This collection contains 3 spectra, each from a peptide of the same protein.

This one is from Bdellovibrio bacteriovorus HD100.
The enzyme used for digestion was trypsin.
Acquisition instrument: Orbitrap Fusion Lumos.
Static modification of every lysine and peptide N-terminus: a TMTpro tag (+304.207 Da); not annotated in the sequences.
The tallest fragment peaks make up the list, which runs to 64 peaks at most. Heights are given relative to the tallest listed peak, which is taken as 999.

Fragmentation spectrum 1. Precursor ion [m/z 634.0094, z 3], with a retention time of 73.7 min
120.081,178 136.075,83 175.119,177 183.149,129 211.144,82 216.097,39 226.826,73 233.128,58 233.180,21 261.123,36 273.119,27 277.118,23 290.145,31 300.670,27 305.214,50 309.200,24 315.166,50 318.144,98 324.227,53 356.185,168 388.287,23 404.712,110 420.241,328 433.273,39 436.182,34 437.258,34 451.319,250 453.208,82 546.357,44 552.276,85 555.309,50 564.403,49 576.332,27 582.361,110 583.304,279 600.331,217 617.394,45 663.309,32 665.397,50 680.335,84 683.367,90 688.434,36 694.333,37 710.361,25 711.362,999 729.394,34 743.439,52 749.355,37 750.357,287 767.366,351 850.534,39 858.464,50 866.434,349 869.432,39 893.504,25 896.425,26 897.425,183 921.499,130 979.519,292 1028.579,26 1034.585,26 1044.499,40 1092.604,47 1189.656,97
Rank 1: DYQPLLVSQVYDR (99%)
Annotated peaks:
120.081,178(unknown) 136.075,83(immonium Y) 175.119,177(y1) 183.149,129(internal-PL-CO) 211.144,82(internal-PL) 216.097,39(internal-SQ) 226.826,73(unknown) 233.128,58(unknown) 233.180,21(unknown) 261.123,36(unknown) 273.119,27(y2-NH3) 277.118,23(unknown) 290.145,31(y2) 300.670,27(unknown) 305.214,50(intact tag) 309.200,24(unknown) 315.166,50(internal-VSQ) 318.144,98(unknown) 324.227,53(internal-PLL) 356.185,168(unknown) 388.287,23(unknown) 404.712,110(unknown) 420.241,328(b1) 433.273,39(unknown) 436.182,34(y3-NH3) 437.258,34(unknown) 451.319,250(unknown) 453.208,82(y3) 546.357,44(unknown) 552.276,85(y4) 555.309,50(a2) 564.403,49(unknown) 576.332,27(unknown) 582.361,110(unknown) 583.304,279(b2) 600.331,217(unknown) 617.394,45(unknown) 663.309,32(y5-NH3) 665.397,50(unknown) 680.335,84(y5) 683.367,90(a3) 688.434,36(unknown) 694.333,37(b3-NH3) 710.361,25(unknown) 711.362,999(b3) 729.394,34(unknown) 743.439,52(unknown) 749.355,37(y6-H2O) 750.357,287(unknown) 767.366,351(y6) 850.534,39(unknown) 858.464,50(unknown) 866.434,349(y7) 869.432,39(unknown) 893.504,25(a5) 896.425,26(unknown) 897.425,183(unknown) 921.499,130(b5) 979.519,292(y8) 1028.579,26(unknown) 1034.585,26(b6) 1044.499,40(unknown) 1092.604,47(y9) 1189.656,97(y10)
Likely co-fragmented peptide: QIAANAGLDGAIVLDR (3+, m/z 634.36): 546.357 b2, 617.394 b3, 688.434 b4, 743.439 y7, 858.464 y8, 1028.579 y10

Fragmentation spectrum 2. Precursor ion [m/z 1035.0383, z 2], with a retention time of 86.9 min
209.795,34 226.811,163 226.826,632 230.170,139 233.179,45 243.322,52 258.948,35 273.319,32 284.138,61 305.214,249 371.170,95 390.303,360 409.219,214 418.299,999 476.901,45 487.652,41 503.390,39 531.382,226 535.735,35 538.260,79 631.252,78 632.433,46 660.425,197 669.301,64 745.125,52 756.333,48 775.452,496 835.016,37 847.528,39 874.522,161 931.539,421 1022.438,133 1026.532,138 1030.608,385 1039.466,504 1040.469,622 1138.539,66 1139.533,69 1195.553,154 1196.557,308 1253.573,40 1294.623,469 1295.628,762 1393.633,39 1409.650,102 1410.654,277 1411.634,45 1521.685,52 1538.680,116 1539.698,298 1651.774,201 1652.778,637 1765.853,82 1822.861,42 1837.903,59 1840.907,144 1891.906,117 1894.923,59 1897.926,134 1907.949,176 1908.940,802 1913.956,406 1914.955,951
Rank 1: IIEDVGVPWSMEYAR (99%)
Annotated peaks:
209.795,34(unknown) 226.811,163(unknown) 226.826,632(unknown) 230.170,139(unknown) 233.179,45(unknown) 243.322,52(unknown) 258.948,35(unknown) 273.319,32(unknown) 284.138,61(internal-PW) 305.214,249(intact tag) 371.170,95(internal-PWS) 390.303,360(a1) 409.219,214(y3) 418.299,999(b1) 476.901,45(unknown) 487.652,41(unknown) 503.390,39(a2) 531.382,226(b2) 535.735,35(unknown) 538.260,79(y4) 631.252,78(internal-PWSME) 632.433,46(a3) 660.425,197(b3) 669.301,64(y5) 745.125,52(unknown) 756.333,48(y6) 775.452,496(b4) 835.016,37(unknown) 847.528,39(unknown) 874.522,161(b5) 931.539,421(b6) 1022.438,133(y8-NH3) 1026.532,138(precursor-NH3(2+)) 1030.608,385(b7) 1039.466,504(y8) 1040.469,622(y8 13C) 1138.539,66(y9) 1139.533,69(y9 13C) 1195.553,154(y10) 1196.557,308(unknown) 1253.573,40(unknown) 1294.623,469(y11) 1295.628,762(unknown) 1393.633,39(unknown) 1409.650,102(y12) 1410.654,277(unknown) 1411.634,45(unknown) 1521.685,52(unknown) 1538.680,116(y13) 1539.698,298(unknown) 1651.774,201(y14) 1652.778,637(unknown) 1765.853,82(unknown) 1822.861,42(unknown) 1837.903,59(unknown) 1840.907,144(unknown) 1891.906,117(unknown) 1894.923,59(unknown) 1897.926,134(unknown) 1907.949,176(unknown) 1908.940,802(unknown) 1913.956,406(unknown) 1914.955,951(unknown)

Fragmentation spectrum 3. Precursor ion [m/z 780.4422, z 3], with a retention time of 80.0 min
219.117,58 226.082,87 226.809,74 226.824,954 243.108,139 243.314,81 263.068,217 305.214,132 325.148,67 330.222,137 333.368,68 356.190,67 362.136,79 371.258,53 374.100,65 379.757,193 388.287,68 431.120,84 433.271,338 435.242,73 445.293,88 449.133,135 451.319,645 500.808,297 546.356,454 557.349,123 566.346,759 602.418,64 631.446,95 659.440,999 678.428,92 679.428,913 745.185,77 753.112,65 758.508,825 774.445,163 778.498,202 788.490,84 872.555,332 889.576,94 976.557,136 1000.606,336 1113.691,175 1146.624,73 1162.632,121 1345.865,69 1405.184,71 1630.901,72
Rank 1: QLLVNQLGEDM(+15.99)VLDK (99%)
Annotated peaks:
219.117,58(unknown) 226.082,87(unknown) 226.809,74(unknown) 226.824,954(unknown) 243.108,139(internal-NQ) 243.314,81(unknown) 263.068,217(internal-DM(+15.99)) 305.214,132(intact tag) 325.148,67(unknown) 330.222,137(unknown) 333.368,68(unknown) 356.190,67(internal-NQL) 362.136,79(internal-DM(+15.99)V) 371.258,53(unknown) 374.100,65(unknown) 379.757,193(unknown) 388.287,68(unknown) 431.120,84(unknown) 433.271,338(b1) 435.242,73(unknown) 445.293,88(unknown) 449.133,135(internal-GEDM(+15.99)) 451.319,645(y1) 500.808,297(unknown) 546.356,454(b2) 557.349,123(unknown) 566.346,759(y2) 602.418,64(unknown) 631.446,95(a3) 659.440,999(b3) 678.428,92(unknown) 679.428,913(y3) 745.185,77(unknown) 753.112,65(unknown) 758.508,825(b4) 774.445,163(unknown) 778.498,202(y4) 788.490,84(unknown) 872.555,332(b5) 889.576,94(unknown) 976.557,136(y6-CH4SO) 1000.606,336(b6) 1113.691,175(b7) 1146.624,73(unknown) 1162.632,121(y8-CH4SO) 1345.865,69(unknown) 1405.184,71(unknown) 1630.901,72(unknown)

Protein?
Penicillin-binding protein 1A (mrcA, Q6MRC8).

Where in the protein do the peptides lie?
DYQPLLVSQVYDR (46-58), QLLVNQLGEDMVLDK (274-288), IIEDVGVPWSMEYAR (608-622).

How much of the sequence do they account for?
Covered: 43 of 898 residues = 5%.